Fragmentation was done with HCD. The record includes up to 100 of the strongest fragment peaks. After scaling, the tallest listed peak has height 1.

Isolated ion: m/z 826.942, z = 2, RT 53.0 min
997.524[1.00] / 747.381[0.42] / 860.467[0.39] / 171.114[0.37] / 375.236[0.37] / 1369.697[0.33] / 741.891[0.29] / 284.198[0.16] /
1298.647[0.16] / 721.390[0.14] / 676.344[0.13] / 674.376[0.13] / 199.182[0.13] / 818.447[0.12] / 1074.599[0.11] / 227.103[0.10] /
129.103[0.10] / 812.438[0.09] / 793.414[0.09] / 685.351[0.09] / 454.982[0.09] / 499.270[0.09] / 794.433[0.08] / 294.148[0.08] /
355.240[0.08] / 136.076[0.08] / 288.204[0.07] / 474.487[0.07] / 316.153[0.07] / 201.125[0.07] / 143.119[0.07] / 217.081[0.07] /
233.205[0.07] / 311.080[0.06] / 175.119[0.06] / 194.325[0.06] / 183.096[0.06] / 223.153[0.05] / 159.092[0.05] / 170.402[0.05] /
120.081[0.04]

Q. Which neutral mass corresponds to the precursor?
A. The m/z less the proton mass (1.00728), all multiplied by 2, is 1651.869 Da.

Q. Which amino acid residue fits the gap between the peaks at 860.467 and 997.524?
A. The spacing of 137.057 matches histidine (H), whose residue mass is 137.059.

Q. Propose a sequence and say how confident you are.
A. AVLADSVHLAWDLSR, probability 0.99

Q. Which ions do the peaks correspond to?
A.
m/z 143.119: a2
m/z 159.092: imm. W
m/z 171.114: b2
m/z 175.119: y1
m/z 201.125: internal-LS
m/z 284.198: b3
m/z 316.153: internal-DLS
m/z 375.236: y3
m/z 499.270: y8++
m/z 676.344: y5
m/z 685.351: y12++
m/z 741.891: y13++
m/z 747.381: y6
m/z 860.467: y7
m/z 997.524: y8
m/z 1298.647: y11
m/z 1369.697: y12

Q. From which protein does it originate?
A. Protein Mis18-beta (OIP5, O43482), residues 85 to 99.

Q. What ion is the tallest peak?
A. For m/z 997.524, the assignment is y8: the last 8 residues (HLAWDLSR), charge 1+.

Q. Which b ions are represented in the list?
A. b2 and b3.